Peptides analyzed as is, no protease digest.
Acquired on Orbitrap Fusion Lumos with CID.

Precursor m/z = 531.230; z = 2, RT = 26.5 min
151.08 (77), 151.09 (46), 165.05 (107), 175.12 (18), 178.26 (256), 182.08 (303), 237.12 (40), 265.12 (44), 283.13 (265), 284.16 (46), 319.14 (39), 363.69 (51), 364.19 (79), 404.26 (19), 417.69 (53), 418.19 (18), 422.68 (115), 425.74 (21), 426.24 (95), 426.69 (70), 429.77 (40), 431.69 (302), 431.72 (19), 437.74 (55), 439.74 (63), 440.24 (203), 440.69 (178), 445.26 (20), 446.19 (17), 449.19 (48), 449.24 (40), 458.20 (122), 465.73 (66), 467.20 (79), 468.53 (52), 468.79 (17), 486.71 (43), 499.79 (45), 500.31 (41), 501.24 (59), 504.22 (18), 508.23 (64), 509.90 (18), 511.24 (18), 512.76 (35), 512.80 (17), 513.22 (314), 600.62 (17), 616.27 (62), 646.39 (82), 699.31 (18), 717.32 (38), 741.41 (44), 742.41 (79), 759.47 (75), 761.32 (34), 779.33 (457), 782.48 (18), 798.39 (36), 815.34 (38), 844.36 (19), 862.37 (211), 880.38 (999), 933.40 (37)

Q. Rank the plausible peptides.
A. AGSERDYTY
Posterior probability: 99%

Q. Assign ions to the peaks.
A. 182.08 = y1, 283.13 = y2, 446.19 = y3, 717.32 = y5, 933.40 = y7, 467.20 = y7++, 501.24 = b5, 616.27 = b6, 779.33 = b7, 880.38 = b8, 440.69 = b8++, 265.12 = y2-H2O, 699.31 = y5-H2O, 458.20 = y7-H2O++, 486.71 = y8-H2O++, 761.32 = b7-H2O, 862.37 = b8-H2O, 431.69 = b8-H2O++

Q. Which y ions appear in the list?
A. y1, y2, y3, y5 and y7.

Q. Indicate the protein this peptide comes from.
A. Eukaryotic translation initiation factor 2 subunit 2 (EIF2S2, P20042), residues 168 to 176.

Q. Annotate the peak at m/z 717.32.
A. The ion observed at m/z 717.32 is y5. It represents the last 5 residues (RDYTY), charge 1+.